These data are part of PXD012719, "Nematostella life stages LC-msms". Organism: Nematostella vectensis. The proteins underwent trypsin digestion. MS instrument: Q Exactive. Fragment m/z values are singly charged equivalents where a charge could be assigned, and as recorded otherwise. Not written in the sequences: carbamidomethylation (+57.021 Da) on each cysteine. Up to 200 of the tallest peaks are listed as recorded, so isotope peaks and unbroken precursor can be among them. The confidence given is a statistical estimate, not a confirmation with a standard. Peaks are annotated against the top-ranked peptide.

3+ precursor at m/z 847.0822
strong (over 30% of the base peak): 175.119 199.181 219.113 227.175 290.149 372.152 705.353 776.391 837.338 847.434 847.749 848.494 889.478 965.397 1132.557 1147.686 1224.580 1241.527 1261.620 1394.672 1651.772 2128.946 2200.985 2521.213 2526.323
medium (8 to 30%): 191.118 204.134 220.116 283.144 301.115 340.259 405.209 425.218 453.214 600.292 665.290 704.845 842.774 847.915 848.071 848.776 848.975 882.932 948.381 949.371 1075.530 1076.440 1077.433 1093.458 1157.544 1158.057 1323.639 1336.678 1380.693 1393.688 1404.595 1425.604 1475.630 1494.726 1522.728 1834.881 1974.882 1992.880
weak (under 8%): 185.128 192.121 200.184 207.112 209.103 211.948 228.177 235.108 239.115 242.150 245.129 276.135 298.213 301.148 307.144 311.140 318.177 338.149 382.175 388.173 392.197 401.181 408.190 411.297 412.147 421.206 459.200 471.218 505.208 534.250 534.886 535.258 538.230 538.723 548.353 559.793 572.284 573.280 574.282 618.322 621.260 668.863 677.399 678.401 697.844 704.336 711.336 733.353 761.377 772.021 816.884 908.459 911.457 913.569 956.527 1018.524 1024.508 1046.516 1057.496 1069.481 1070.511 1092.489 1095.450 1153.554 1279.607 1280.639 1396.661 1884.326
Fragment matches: 175.119: y1; 290.149: y2; 618.322: y5; 705.353: y6; 776.391: y7; 889.478: y8; 1018.524: y9; 1075.530: y10; 1132.557: y11; 1279.607: y12; 1393.688: y14; 1494.726: y15; 2128.946: y20; 227.175: b2; 340.259: b3; 411.297: b4; 548.353: b5; 677.399: b6; 908.459: b8; 704.336: b13^2; 761.377: b15^2; 1834.881: b18; 401.181: y3-17; 301.148: y5-17^2; 1261.620: y12-18; 1974.882: y19-17; 816.884: b16-18^2; 199.181: a2; 298.213: int LIA; 338.149: int AHE; 200.184: a2+i; 228.177: b2+i
Call: LLIAHEACHTGGFGGEIASTVQDR
Estimated confidence: high, 99%
Modifications: only the fixed ones; Molecular formula: C108H171N33O36S; Bonds covered: 18 of 23; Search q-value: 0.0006; Source protein: 3-methyl-2-oxobutanoate dehydrogenase (2-methylpropanoyl-transferring) (NEMVEDRAFT_v1g222088, A7T476); Organism: Nematostella vectensis; Order not fixed by the main ion series: A7-C8, T20-Q22